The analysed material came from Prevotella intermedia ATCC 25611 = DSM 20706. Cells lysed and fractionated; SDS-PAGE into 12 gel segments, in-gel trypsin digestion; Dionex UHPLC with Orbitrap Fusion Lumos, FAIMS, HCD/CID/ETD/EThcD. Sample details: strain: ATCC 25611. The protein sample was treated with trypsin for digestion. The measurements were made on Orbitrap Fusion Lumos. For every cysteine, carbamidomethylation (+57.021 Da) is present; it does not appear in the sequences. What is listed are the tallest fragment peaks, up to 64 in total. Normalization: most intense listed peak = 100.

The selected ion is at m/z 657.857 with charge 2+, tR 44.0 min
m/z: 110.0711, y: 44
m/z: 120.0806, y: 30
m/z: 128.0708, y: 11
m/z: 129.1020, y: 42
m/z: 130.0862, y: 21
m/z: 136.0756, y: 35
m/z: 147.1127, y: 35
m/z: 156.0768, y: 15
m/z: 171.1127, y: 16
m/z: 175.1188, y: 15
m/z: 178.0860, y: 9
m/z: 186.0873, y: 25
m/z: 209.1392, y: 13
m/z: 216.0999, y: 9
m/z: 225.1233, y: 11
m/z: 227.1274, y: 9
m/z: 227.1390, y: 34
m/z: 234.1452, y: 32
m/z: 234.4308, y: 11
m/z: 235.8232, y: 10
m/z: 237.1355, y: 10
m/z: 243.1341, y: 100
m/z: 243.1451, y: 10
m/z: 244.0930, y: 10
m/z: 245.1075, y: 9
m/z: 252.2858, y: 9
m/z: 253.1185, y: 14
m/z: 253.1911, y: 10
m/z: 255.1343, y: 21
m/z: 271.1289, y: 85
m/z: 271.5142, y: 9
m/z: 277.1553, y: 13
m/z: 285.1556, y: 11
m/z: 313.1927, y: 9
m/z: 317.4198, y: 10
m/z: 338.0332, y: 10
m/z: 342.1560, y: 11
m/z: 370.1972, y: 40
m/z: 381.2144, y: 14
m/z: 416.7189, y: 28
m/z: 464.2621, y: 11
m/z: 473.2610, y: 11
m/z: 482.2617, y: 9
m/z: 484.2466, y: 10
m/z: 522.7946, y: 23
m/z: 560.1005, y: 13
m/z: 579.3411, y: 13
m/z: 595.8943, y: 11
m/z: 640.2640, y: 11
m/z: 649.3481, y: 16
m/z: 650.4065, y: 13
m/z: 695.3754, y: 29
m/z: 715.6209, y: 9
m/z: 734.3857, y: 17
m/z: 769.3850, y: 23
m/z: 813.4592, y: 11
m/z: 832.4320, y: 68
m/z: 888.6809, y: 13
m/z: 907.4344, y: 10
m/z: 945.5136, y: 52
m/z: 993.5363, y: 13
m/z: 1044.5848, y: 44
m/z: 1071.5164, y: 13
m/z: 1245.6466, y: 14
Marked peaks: 147.11 is y1 +K | 234.15 is y2 +S | 381.21 is y3 +F | 482.26 is y4 +T | 695.38 is y6 +NV | 832.43 is y7 +H | 416.72 is y7^2+ | 945.51 is y8 +L | 473.26 is y8^2+ | 1044.58 is y9 +V | 522.79 is y9^2+ | 579.34 is y10^2+ +I | 271.13 is b2 +[+42.0106]-DI | 370.20 is b3 +V | 734.39 is b6 +LHN | 129.10 is y1-18 | 130.09 is y1-17 | 464.26 is y8-18^2+ | 253.12 is b2-18 | 243.13 is a2 | 649.35 is parent-17^2+ | 110.07 is imm. H | 120.08 is imm. F
Call: [+42.0106]-DIVLHNVTFSK 90%
Calculated monoisotopic mass: 1313.6980 Da | Explained intensity: 59% | Precursor neutral mass: 1313.699 Da